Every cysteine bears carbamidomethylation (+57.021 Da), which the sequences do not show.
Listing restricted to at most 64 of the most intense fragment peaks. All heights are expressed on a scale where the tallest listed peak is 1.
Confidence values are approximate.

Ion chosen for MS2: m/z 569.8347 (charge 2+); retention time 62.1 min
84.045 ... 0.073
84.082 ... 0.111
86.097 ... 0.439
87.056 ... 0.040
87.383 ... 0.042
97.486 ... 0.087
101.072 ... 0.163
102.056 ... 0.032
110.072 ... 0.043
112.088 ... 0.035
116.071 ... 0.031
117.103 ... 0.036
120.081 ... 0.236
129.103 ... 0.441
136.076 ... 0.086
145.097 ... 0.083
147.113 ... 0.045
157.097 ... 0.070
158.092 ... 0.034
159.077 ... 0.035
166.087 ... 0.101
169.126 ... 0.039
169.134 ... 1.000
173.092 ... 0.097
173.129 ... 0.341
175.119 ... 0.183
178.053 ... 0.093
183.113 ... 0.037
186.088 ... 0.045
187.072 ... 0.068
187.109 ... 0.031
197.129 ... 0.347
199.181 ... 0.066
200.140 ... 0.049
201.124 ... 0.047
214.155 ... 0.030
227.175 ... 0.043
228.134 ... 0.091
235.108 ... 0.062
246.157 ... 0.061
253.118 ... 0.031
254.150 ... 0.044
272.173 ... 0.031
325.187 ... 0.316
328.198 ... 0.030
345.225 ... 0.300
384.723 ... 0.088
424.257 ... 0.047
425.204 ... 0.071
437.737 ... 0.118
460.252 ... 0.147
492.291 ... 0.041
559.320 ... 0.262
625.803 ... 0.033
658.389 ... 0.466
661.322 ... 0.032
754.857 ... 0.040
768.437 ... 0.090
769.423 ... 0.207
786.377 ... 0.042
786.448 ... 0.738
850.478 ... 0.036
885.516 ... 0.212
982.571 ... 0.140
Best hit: GVPVQVVDVAR
Confidence: 0.99
Molecular formula: C50H87N15O15
Calculated mass: 1137.6506 Da
Backbone bonds with an ion: 9 of 10
Stretches of unproven order: G1-V2
Assignments: {"175.119": "y1 +R", "246.157": "y2 +A", "345.225": "y3 +V", "460.252": "y4 +D", "559.320": "y5 +V", "658.389": "y6 +V", "786.448": "y7 +Q", "885.516": "y8 +V", "982.571": "y9 +P", "157.097": "b2 +GV", "254.150": "b3 +P", "158.092": "y1-NH3", "328.198": "y3-NH3", "768.437": "y7-H2O", "769.423": "y7-NH3", "384.723": "y7-H2O^2", "129.103": "a2", "169.134": "VP-CO internal", "197.129": "VP internal", "200.140": "VQ-CO internal", "228.134": "VQ internal", "325.187": "PVQ internal", "424.257": "VPVQ internal", "84.045": "imm(Q-NH3)", "101.072": "imm(Q)", "112.088": "imm(R-NH3)"}

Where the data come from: Sample details: organism: Montipora capitata; material: coral tissue and skeletal matrix. The protein sample was treated with trypsin for digestion. Instrument used: Q Exactive. Fragmentation used: HCD.